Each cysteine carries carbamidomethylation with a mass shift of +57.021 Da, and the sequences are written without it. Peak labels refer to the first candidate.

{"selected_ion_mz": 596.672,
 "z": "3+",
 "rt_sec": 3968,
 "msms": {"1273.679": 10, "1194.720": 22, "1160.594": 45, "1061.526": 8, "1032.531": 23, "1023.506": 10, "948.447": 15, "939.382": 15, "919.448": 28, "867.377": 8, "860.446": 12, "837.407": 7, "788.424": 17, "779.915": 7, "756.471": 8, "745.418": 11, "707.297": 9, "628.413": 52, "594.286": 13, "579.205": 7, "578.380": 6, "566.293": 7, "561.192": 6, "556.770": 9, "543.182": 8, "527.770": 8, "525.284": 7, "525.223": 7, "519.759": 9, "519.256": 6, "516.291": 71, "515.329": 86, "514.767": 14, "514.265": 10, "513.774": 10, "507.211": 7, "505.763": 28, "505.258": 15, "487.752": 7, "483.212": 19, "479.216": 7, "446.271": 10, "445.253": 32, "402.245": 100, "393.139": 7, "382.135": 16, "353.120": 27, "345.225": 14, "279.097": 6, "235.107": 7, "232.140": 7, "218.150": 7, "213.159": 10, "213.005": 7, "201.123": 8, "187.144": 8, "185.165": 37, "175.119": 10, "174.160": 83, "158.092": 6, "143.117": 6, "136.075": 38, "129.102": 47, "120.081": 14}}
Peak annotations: {"158.09": "y1-17", "175.12": "y1", "185.17": "a2", "213.16": "b2", "232.14": "y2", "345.23": "y3", "382.14": "int(DEH)", "402.25": "y4", "515.33": "y5", "566.29": "a5", "594.29": "b5", "628.41": "y6", "756.47": "y7", "779.92": "y14-17^2", "788.42": "y14^2", "919.45": "b8", "1032.53": "b9", "1160.59": "b10", "1194.72": "y11", "1273.68": "b11"}
Candidate: VIDEHPIDLQILGIGR
Match confidence: very high
Not ruled out: none in contention
Calculated mass: 1786.9941 Da
Intensity explained: 44%
Backbone bonds with an ion: 10 of 15
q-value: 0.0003
Neutral mass: 1786.994 Da
Residues whose order the peaks leave open: V1-I2, D3-H5, P6-D8

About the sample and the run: The protease used was trypsin. Spectra were acquired on Q Exactive HF.